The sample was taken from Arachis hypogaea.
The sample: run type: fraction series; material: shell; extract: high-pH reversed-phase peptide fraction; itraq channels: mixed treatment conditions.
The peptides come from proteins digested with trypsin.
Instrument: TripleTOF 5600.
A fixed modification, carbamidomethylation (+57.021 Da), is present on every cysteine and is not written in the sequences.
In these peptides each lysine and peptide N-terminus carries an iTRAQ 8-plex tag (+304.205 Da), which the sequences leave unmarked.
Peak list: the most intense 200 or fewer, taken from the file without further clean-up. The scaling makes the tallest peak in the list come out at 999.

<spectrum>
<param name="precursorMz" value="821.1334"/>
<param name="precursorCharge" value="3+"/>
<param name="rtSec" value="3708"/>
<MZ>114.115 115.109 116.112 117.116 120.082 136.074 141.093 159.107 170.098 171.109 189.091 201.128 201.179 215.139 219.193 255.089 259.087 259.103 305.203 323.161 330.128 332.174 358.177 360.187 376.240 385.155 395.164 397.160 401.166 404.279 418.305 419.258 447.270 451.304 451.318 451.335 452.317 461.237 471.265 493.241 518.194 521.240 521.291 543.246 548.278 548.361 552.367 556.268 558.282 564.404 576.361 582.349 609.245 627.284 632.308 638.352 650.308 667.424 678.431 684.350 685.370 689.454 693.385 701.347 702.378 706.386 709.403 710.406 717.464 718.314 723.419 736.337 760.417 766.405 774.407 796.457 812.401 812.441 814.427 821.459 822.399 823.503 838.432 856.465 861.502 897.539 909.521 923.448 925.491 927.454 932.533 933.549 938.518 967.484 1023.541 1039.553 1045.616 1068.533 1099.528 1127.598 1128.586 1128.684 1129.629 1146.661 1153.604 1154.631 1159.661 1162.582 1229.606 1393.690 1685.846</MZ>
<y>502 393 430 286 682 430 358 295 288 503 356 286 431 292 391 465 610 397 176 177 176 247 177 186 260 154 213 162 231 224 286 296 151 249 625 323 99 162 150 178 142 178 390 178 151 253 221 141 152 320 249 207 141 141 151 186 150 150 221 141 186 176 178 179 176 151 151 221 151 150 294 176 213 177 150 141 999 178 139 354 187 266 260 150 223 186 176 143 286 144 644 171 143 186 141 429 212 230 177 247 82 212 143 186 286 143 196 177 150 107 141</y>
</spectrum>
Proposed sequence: ASLLGDAITYITDLQMK, 99%
PTMs: only the fixed ones | Theoretical neutral mass: 2460.3759 Da | Mass error: +1.0 ppm | Matched intensity: 22% | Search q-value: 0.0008 | Precursor neutral mass: 2460.378 Da | Stretches of unproven order: A1-L3, G5-D6, Y10-I11
Identified fragments:
ion	m/z
reporter	114.12
reporter	115.11
reporter	116.11
reporter	117.12
Y immonium	136.07
y1	451.32
a3	548.36
b3	576.36
y2	582.35
b4	689.45
y3-NH3	693.39
y3	710.41
y4	823.50
b6	861.50
b7	932.53
y5	938.52
y6	1039.55
b8	1045.62
b9	1146.66